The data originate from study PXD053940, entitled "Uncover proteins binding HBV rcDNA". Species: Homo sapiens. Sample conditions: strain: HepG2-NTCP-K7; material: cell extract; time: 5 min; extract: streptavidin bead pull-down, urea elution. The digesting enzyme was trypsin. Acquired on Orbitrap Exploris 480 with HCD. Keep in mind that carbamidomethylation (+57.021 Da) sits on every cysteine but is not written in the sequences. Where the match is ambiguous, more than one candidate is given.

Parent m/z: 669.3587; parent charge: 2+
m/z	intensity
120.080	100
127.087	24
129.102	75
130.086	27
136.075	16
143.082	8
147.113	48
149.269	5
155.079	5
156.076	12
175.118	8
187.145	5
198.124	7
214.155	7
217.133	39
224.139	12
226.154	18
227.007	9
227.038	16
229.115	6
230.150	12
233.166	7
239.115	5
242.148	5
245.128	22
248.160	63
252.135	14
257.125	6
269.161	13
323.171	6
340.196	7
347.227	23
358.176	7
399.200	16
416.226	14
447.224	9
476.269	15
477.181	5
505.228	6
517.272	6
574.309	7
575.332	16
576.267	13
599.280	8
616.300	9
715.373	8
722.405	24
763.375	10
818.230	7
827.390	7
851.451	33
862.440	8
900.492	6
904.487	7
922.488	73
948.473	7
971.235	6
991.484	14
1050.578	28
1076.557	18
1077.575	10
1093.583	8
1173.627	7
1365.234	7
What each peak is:
mz,ion
120.080,imm(F)
129.102,y1-H2O+
130.086,y1-NH3+
147.113,y1+
226.154,PK internal
229.115,VE internal
230.150,y2-H2O+
248.160,y2+
347.227,y3+
399.200,b3-NH3+
416.226,b3+
447.224,AEFV internal
476.269,y4+
505.228,EFVE internal
517.272,y9-NH3++
575.332,y5+
599.280,b5-NH3+
616.300,b5+
722.405,y6+
763.375,b6+
851.451,y7+
862.440,b7+
904.487,y8-H2O+
922.488,y8+
991.484,b8+
1050.578,y9+
Likeliest peptide: [Carbamyl]-FPKAEFVEVTK
Confidence: fairly confident, 85%
Mods: carbamylation on the N-terminus
Molecular formula: C63H96N14O18
Calculated monoisotopic mass: 1336.7027 Da
Error: +0.1 ppm
Species: Bos taurus
Precursor neutral mass: 1336.703 Da
Residues whose order the peaks leave open: F1-P2